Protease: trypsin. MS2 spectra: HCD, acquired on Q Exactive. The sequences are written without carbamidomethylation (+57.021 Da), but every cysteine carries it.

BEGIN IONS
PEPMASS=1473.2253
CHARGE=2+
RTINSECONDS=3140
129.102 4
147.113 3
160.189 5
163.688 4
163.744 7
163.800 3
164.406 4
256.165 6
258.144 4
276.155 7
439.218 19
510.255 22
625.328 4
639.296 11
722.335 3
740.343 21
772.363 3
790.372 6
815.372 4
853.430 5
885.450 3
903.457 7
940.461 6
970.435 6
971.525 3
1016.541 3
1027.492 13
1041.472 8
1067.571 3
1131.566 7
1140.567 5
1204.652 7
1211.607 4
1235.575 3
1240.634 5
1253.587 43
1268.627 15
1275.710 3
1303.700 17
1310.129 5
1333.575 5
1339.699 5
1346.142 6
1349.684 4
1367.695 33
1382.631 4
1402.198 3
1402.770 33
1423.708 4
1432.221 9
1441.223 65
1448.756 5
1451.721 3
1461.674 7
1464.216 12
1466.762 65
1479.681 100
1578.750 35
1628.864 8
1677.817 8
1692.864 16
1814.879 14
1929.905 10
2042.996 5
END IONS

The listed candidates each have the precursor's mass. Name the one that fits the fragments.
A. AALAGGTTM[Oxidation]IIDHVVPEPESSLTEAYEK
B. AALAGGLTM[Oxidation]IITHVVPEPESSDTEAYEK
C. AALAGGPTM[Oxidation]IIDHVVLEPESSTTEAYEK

(A)
How many b and y ions does each candidate match? 28 for A, 9 for B and 9 for C.

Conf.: almost certain, 99%
Interpreted peaks:
y1	147.11
y2	276.16
y3	439.22
y4	510.26
y5	639.30
y6	740.34
y7	853.43
y8	940.46
y9	1027.49
y11	1253.59
y12	1382.63
y13	1479.68
y14	1578.75
y15	1677.82
y16	1814.88
y17	1929.91
y18	2043.00
y24++	1310.13
y26++	1402.20
b3	256.17
b9	790.37
b10	903.46
b11	1016.54
b12	1131.57
b13	1268.63
b14	1367.70
b15	1466.76
b17	1692.86
y1-H2O	129.10
y2-H2O	258.14
y6-H2O	722.34
y11-H2O	1235.58
y13-H2O	1461.67
b8-H2O	625.33
b9-H2O	772.36
b10-H2O	885.45
b12-CH4SO	1067.57
b14-CH4SO	1303.70
b14-H2O	1349.68
b15-CH4SO	1402.77
b15-H2O	1448.76
b17-CH4SO	1628.86
a13	1240.63
a14	1339.70
precursor-CH4SO++	1441.22
precursor-H2O++	1464.22